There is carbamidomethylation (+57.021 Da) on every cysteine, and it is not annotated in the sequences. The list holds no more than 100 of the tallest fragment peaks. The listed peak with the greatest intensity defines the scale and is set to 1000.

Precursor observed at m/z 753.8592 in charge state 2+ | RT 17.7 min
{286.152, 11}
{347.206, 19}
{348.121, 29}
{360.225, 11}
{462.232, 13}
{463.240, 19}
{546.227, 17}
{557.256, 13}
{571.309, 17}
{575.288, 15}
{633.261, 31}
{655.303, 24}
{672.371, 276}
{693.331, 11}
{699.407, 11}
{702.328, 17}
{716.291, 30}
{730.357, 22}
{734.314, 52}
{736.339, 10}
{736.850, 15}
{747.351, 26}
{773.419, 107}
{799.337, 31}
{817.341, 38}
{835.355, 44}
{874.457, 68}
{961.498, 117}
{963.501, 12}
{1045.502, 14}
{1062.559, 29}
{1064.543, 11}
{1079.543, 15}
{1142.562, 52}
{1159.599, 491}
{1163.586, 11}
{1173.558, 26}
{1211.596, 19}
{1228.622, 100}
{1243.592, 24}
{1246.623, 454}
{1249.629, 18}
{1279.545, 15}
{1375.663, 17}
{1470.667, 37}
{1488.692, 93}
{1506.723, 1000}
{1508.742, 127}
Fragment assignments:
347.206 → y(3)
348.121 → b(3)
462.232 → y(4)
546.227 → b(5)
571.309 → y(11)-18^2
633.261 → b(6)
672.371 → y(6)
716.291 → b(7)-18
734.314 → b(7)
773.419 → y(7)
817.341 → b(8)-18
835.355 → b(8)
874.457 → y(8)
961.498 → y(9)
1045.502 → b(10)
1062.559 → y(10)
1142.562 → y(11)-17
1159.599 → y(11)
1228.622 → y(12)-18
1246.623 → y(12)
1375.663 → y(13)
1506.723 → prec
Rank 1: MESPTSTTPLN(+0.98)ATR
Probability: 99%
Modifications: deamidation on N11
Molecular formula: C61H103N17O25S
Theoretical neutral mass: 1505.7032 Da
Precursor error: +0.4 ppm
Explained intensity: 82%
Bonds covered: 10 of 13
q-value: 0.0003
Precursor neutral mass: 1505.704 Da

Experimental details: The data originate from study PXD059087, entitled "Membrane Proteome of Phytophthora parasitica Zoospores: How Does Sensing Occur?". The sample derives from Phytophthora nicotianae. The sample: material: zoospore flagella membrane fraction; time: zoospore stage; medium: V8 liquid medium, then 2% water agar for 7 days, zoospores released in water; extract: membrane-enriched (Mem-PER), SDS-PAGE gel band in-gel tryptic digest. Digestion was done with trypsin. The data come from timsTOF Pro.